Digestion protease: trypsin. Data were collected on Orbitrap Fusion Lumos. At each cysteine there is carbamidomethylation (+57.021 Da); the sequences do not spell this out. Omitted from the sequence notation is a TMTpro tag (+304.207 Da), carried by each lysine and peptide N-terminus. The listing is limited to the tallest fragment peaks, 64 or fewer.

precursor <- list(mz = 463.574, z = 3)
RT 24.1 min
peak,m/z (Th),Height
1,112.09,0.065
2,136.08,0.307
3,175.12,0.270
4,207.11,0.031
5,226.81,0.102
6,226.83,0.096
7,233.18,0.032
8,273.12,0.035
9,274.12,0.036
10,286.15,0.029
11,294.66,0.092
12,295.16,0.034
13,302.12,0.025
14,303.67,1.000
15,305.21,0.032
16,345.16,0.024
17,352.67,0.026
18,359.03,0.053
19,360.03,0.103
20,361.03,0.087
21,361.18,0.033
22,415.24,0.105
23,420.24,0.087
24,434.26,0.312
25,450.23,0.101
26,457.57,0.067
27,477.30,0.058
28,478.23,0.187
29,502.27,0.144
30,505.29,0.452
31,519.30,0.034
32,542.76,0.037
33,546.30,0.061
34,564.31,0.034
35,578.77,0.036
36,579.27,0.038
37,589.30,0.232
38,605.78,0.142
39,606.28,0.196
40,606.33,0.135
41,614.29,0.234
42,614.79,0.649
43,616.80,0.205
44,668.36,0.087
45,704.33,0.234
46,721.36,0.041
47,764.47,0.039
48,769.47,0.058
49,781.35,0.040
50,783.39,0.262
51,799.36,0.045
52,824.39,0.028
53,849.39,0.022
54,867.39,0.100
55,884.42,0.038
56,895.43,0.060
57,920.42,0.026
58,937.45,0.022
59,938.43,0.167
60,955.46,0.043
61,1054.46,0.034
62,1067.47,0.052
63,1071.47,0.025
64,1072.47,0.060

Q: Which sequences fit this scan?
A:
* EAYDSSTRR	99%

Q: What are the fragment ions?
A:
y1 175.12
y4 519.30
y5 606.33
y5^2+ 303.67
y6 721.36
y6^2+ 361.18
y7 884.42
y8 955.46
y8^2+ 478.23
b1 434.26
b2 505.29
b3 668.36
b4 783.39
y3-17 415.24
y4-17 502.27
y5-17 589.30
y5-18^2+ 294.66
y5-17^2+ 295.16
y6-17 704.33
y6-17^2+ 352.67
y7-17 867.39
y8-18 937.45
y8-17 938.43
a2 477.30
prec-18^3+ 457.57
immonium R-17 112.09
immonium Y 136.08
intact tag 305.21

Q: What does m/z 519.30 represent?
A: The signal at m/z 519.30 is annotated y4: the last 4 residues (STRR), charge 1+.